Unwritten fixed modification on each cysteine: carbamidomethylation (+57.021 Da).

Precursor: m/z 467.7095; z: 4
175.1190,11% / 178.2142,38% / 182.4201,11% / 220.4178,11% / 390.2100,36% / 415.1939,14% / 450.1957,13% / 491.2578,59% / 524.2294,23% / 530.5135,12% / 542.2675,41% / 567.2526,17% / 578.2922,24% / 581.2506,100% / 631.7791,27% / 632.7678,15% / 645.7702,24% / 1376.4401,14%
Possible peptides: {"REEEMRDTNESTNTR": "confident, 99%"}
Modified residues: none; Molecular formula: C70H118N26O32S; Precursor error: -2.0 ppm; Matched intensity: 59%; Cleavages seen: 7 of 14; Source protein: Transmembrane emp24 domain-containing protein 10 (TMED10, P49755); Protein positions: 171-185; Stretches of unproven order: R1-E3, E4-T8, N13-T14
Labelled peaks: 581.2506 b9 2+ | 491.2578 y4 | 390.2100 y3 | 645.7702 b10 2+ | 578.2922 y5 | 524.2294 b8 2+ | 415.1939 b3 | 175.1190 y1

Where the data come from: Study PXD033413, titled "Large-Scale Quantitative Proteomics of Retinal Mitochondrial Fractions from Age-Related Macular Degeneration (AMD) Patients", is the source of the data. Taxonomy: Homo sapiens. Conditions of this sample: material: retinal pigment epithelium, organelle-enriched fraction; clinical group: early AMD (Minnesota Grading System stage 2). The proteins were cleaved with trypsin. The instrument in this experiment was Orbitrap Fusion Lumos.